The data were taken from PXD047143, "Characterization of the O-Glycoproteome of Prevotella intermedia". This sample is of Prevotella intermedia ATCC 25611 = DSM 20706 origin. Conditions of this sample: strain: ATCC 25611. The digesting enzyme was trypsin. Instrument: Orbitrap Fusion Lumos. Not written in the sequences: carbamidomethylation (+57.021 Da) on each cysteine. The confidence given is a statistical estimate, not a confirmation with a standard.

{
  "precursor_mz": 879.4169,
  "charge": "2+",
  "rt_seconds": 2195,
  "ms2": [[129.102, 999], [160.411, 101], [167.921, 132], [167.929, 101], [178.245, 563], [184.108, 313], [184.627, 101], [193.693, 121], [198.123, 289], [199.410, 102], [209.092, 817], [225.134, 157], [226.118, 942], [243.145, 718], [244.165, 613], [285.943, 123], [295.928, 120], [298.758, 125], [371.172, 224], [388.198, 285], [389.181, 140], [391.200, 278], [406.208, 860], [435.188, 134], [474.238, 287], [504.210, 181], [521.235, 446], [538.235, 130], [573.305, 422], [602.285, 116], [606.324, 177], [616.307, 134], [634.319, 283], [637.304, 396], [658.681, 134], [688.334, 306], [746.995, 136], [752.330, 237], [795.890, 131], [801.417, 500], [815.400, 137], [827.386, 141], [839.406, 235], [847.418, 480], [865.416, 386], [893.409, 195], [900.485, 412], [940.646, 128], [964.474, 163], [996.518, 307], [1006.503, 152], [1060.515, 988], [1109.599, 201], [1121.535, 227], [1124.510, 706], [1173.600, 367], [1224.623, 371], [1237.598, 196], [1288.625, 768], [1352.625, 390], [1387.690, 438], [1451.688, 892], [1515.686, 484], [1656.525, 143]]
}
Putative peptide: NKYDICVLDVM[Oxidation]M[Oxidation]PK
Confidence in the match: 99%
Modifications: oxidation on M11 and oxidation on M12 | Molecular formula: C75H124N18O24S3 | Precursor mass error: -0.3 ppm | Intensity explained: 72% | Cleavages seen: 10 of 13 | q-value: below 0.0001 | Precursor neutral mass: 1756.819 Da | Residues whose order the peaks leave open: N1-K2, C6-V7, P13-K14
Peaks accounted for:
129.10 y1-H2O+
225.13 b2-H2O+
226.12 b2-NH3+
243.15 b2+
244.17 y2+
388.20 b3-H2O+
389.18 b3-NH3+
391.20 y3+
406.21 b3+
474.24 y4-CH4SO+
504.21 b4-NH3+
521.24 b4+
538.24 y4+
573.31 y5-CH4SO+
602.29 b10-NH3++
606.32 a5+
616.31 b5-H2O+
634.32 b5+
637.30 y5+
688.33 y6-CH4SO+
752.33 y6+
801.42 y7-CH4SO+
847.42 p-CH4SO++
865.42 y7+
893.41 b7+
900.49 y8-CH4SO+
1006.50 b8+
1060.52 y9-CH4SO+
1121.54 b9+
1124.51 y9+
1173.60 y10-CH4SO+
1237.60 y10+
1288.63 y11-CH4SO+
1352.63 y11+
1451.69 y12-CH4SO+
1515.69 y12+